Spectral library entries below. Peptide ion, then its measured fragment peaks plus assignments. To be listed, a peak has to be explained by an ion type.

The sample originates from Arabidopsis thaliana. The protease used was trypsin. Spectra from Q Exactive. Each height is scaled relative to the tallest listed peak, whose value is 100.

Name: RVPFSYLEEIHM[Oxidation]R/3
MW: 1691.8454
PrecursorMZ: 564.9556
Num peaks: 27
120.081 54 b2-NH3^2+
136.076 100 imm Y
175.119 33 y1
215.139 9 internal LE-CO
243.133 5 internal LE
256.176 9 b2
258.157 8 y2-CH4SO
395.216 26 y3-CH4SO
459.215 13 y3
472.303 2 a4
500.300 14 b4
508.300 22 y4-CH4SO
559.333 15 a5
569.320 32 b5-H2O
572.297 3 y4
587.332 58 b5
637.343 32 y5-CH4SO
701.340 8 y5
722.399 41 a6
750.393 70 b6
766.386 51 y6-CH4SO
830.379 12 y6
835.483 11 a7
863.480 9 b7
879.472 16 y7-CH4SO
992.528 5 b8
1121.555 6 b9
Probability: 99%

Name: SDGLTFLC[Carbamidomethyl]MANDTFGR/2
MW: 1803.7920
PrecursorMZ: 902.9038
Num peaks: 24
175.120 13 y1
203.066 23 b2
221.129 18 internal TF-CO
232.140 7 y2
249.123 14 internal TF
254.150 10 internal GLT-H2O
260.088 62 b3
272.160 6 internal GLT
345.178 14 a4
373.168 2 b4
379.206 5 y3
456.208 11 y8^2+
474.225 4 b5
480.257 57 y4
595.281 7 y5
603.282 8 b6-H2O
709.328 18 y6
780.367 39 y7
911.405 38 y8
1054.412 7 y9-NH3
1071.436 100 y9
1184.520 66 y10
1331.586 51 y11
1432.641 40 y12
Probability: 99%

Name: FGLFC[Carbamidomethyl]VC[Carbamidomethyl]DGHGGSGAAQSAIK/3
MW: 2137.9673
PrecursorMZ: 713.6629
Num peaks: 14
147.113 72 y1
177.103 20 a2
205.097 100 b2
260.196 31 y2
318.182 54 b3
418.267 23 y4
708.322 34 y15^2+
757.857 23 y16^2+
837.878 11 y17^2+
889.475 19 y10
946.494 84 y11
1083.550 5 y12
1255.594 5 y14
1415.621 11 y15
Probability: 99%